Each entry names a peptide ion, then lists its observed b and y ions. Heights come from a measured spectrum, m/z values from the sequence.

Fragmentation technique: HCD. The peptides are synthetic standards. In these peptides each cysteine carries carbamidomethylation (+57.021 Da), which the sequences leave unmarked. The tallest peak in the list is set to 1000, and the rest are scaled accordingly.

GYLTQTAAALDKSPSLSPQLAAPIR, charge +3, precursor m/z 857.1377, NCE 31
175.12	150 "y1"
221.09	310 "b2"
334.18	160 "b3"
385.26	210 "y3"
433.27	310 "y8++"
435.22	160 "b4"
456.29	190 "y4"
476.78	30 "y9++"
527.33	350 "y5"
563.28	20 "b5"
625.37	90 "y12++"
640.41	320 "y6"
664.33	30 "b6"
732.93	80 "y14++"
735.37	40 "b7"
768.47	130 "y7"
790.44	60 "y15++"
806.40	50 "b8"
846.99	30 "y16++"
865.53	1000 "y8"
882.50	80 "y17++"
901.47	20 "b18++"
918.02	90 "y18++"
952.56	400 "y9"
953.54	320 "y19++"
965.50	30 "b19++"
990.53	40 "b10"
1004.07	150 "y20++"
1065.64	100 "y10"
1068.09	40 "y21++"
1118.62	150 "y22++"
1141.60	20 "b23++"
1152.67	90 "y11"
1175.16	30 "y23++"
1249.73	720 "y12"
1320.68	60 "b13"
1336.76	310 "y13"
1464.85	70 "y14"
1579.88	60 "y15"
1692.96	30 "y16"
1764.00	20 "y17"

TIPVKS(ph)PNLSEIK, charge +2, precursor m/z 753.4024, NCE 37
147.11	470 "y1"
215.14	190 "b2"
260.20	330 "y2"
312.19	170 "b3"
389.24	60 "y3"
411.26	50 "b4"
476.27	180 "y4"
548.28	170 "y9++"
589.36	100 "y5"
646.34	350 "y11++"
800.45	1000 "y7"
967.45	90 "y8"
1030.53	50 "b9"
1095.54	80 "y9"
1291.67	90 "y11"

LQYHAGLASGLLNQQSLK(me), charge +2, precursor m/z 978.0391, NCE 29
161.13	50 "y1"
242.15	200 "b2"
361.24	50 "y3"
542.27	410 "b4"
613.31	590 "b5"
670.33	200 "b6"
731.40	150 "y6"
775.94	730 "y15++"
783.41	490 "b7"
844.49	160 "y7"
854.45	400 "b8"
857.47	690 "y16++"
921.50	50 "y17++"
941.48	150 "b9"
1014.59	290 "y9"
1101.63	570 "y10"
1111.59	50 "b11"
1172.66	800 "y11"
1224.67	60 "b12"
1285.75	230 "y12"
1342.77	1000 "y13"
1413.81	780 "y14"
1550.86	80 "y15"
1713.93	70 "y16"

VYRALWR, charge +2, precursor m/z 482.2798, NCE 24
175.12	880 "y1"
263.14	150 "b2"
351.21	100 "y5++"
361.20	130 "y2"
419.24	280 "b3"
432.75	50 "y6++"
490.28	50 "b4"
545.32	530 "y4"
603.36	330 "b5"
701.42	70 "y5"
789.44	1000 "b6"

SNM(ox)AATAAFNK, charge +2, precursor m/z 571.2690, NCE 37
147.11	320 "y1"
202.08	760 "b2"
261.16	1000 "y2"
349.12	510 "b3"
408.22	690 "y3"
420.15	100 "b4"
470.73	20 "y9++"
479.26	490 "y4"
491.19	30 "b5"
550.30	410 "y5"
651.35	650 "y6"
663.28	10 "b7"
722.38	690 "y7"
793.42	500 "y8"
940.46	140 "y9"

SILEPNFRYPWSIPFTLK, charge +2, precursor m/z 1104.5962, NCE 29
147.11	70 "y1"
201.12	150 "b2"
260.20	120 "y2"
314.21	170 "b3"
361.24	170 "y3"
443.25	60 "b4"
508.31	30 "y4"
605.37	1000 "y5"
718.45	70 "y6"
745.88	50 "b12++"
801.41	20 "b7"
805.48	60 "y7"
850.94	40 "b14++"
883.47	440 "y14++"
948.00	70 "y15++"
957.52	70 "b8"
1004.54	110 "y16++"
1088.61	60 "y9"
1120.58	70 "b9"
1251.68	20 "y10"
1403.71	70 "b11"
1490.74	80 "b12"
1603.83	660 "b13"
1765.94	120 "y14"
1847.95	50 "b15"
1949.00	30 "b16"

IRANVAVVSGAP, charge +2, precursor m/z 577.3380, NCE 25
116.07	1000 "y1"
187.11	120 "y2"
244.13	50 "y3"
313.19	20 "b6++"
331.16	50 "y4"
362.73	170 "b7++"
412.26	310 "b8++"
430.23	30 "y5"
455.78	70 "b9++"
484.29	110 "b10++"
519.81	140 "b11++"
554.34	20 "b5"
625.38	70 "b6"
724.45	340 "b7"
823.51	190 "b8"
910.55	90 "b9"
967.57	200 "b10"
1038.61	930 "b11"

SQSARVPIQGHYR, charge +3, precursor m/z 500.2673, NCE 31
175.12	40 "y1"
216.10	130 "b2"
238.12	10 "y3++"
266.63	20 "y4++"
315.17	50 "b6++"
330.66	10 "y5++"
338.18	20 "y2"
363.70	50 "b7++"
435.73	20 "y7++"
475.24	20 "y3"
530.27	20 "b5"
532.26	150 "y4"
563.32	30 "y9++"
598.84	100 "y10++"
629.34	60 "b6"
642.35	1000 "y11++"
660.32	190 "y5"
706.38	30 "y12++"
773.41	20 "y6"
839.47	50 "b8"
870.46	40 "y7"

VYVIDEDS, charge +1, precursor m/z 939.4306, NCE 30
221.08	40 "y2"
263.14	1000 "b2"
350.12	30 "y3"
362.21	520 "b3"
465.15	30 "y4"
475.29	20 "b4"
578.23	60 "y5"
590.32	30 "b5"

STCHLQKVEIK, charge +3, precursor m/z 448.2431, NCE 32
147.11	740 "y1"
189.09	330 "b2"
244.66	20 "y4++"
260.20	890 "y2"
308.71	50 "y5++"
349.12	20 "b3"
372.73	10 "y6++"
389.24	220 "y3"
428.21	80 "b7++"
429.28	70 "y7++"
477.74	90 "b8++"
486.18	160 "b4"
488.31	370 "y4"
497.81	560 "y8++"
542.27	100 "b9++"
577.82	1000 "y9++"
599.26	160 "b5"
616.40	280 "y5"
628.34	380 "y10++"
727.32	180 "b6"
744.46	210 "y6"
855.41	40 "b7"
857.55	310 "y7"
954.48	10 "b8"
994.60	80 "y8"
1083.53	30 "b9"